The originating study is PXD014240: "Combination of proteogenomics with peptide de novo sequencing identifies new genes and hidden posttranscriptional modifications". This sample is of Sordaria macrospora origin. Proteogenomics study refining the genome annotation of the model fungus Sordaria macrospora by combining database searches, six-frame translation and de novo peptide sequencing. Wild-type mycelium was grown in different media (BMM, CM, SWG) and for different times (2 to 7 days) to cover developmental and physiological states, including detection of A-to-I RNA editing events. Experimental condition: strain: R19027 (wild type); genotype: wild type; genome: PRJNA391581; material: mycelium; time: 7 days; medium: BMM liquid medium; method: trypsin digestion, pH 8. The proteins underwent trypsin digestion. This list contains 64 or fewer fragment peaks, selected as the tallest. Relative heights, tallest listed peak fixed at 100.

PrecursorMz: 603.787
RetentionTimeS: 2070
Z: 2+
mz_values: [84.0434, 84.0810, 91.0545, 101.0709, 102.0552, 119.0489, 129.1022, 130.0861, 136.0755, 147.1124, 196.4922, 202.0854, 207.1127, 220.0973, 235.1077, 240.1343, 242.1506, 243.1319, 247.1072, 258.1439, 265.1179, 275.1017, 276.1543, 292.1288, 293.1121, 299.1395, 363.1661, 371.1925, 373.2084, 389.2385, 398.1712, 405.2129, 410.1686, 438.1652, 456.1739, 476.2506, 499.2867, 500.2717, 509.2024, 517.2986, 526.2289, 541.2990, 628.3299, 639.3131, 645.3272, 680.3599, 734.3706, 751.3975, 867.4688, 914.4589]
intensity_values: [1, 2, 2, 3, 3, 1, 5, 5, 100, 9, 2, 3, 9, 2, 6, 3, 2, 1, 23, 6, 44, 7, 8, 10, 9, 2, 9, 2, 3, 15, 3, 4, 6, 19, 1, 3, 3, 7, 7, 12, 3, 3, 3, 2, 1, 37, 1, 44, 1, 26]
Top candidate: EYYAYQLEK
How sure: 0.99
Modified residues: none; Theoretical neutral mass: 1205.5605 Da; Explained intensity: 88%; Bond coverage: 7 of 8; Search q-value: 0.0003; Protein: Vacuolar proton pump subunit B (SMACR_06242, A0A8S8ZRD6); Precursor neutral mass: 1205.559 Da; Termini: one end was not made by the enzyme; Order taken from the database: E1-Y2
Identified fragments:
immonium Y: 136.0755
a2+: 265.1179
y6+: 751.3975
y5+: 680.3599
y7+: 914.4589
b3-H2O+: 438.1652
y3+: 389.2385
y4+: 517.2986
internal-YQ: 292.1288
internal-AYQ: 363.1661
y1+: 147.1124
internal-YA-CO: 207.1127
b2+: 293.1121
y2+: 276.1543
y4-NH3+: 500.2717
b4-H2O+: 509.2024
b2-H2O+: 275.1017
internal-YA: 235.1077
y2-H2O+: 258.1439
y1-H2O+: 129.1022
y1-NH3+: 130.0861
internal-YQL: 405.2129
y4-H2O+: 499.2867
internal-YAYQ: 526.2289
internal-AYQL: 476.2506
internal-YYA: 398.1712
immonium Q: 101.0709
a1+: 102.0552
immonium K-NH3: 84.0810
internal-QL: 242.1506
internal-QLE: 371.1925
internal-LE: 243.1319
b3+: 456.1739
immonium E-H2O: 84.0434
y6-NH3+: 734.3706